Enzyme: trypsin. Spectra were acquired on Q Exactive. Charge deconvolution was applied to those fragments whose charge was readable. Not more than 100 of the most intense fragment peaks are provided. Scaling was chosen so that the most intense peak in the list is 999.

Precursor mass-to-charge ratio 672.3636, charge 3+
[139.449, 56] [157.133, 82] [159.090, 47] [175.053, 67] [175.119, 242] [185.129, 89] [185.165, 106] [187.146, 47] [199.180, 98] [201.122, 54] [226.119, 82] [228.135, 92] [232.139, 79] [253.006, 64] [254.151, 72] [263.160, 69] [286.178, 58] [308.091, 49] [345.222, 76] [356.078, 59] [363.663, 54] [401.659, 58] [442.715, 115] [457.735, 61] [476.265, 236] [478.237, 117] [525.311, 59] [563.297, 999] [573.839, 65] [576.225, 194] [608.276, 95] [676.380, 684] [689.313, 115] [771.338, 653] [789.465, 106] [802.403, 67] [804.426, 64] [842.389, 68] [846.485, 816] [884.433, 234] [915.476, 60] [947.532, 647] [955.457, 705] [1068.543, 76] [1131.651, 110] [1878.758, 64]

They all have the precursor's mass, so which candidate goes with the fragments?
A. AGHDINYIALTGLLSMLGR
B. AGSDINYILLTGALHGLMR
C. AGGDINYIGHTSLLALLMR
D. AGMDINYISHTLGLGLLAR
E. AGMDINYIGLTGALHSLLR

AGHDINYIALTGLLSMLGR (A). How many b and y ions match? 17 for A, 2 for B, 1 for C, 1 for D and 1 for E.

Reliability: 99%
Annotation:
157.13: int IA-28
175.12: y(1)
185.13: int IA
201.12: int LS
228.14: int IN
232.14: y(2)
286.18: int ALT
345.22: y(3)
442.72: b(8)^2+
476.27: y(4)
478.24: b(9)^2+
563.30: y(5)
608.28: b(6)
676.38: y(6)
771.34: b(7)
789.47: y(7)
846.49: y(8)
884.43: b(8)
947.53: y(9)
955.46: b(9)
1068.54: b(10)
1131.65: y(11)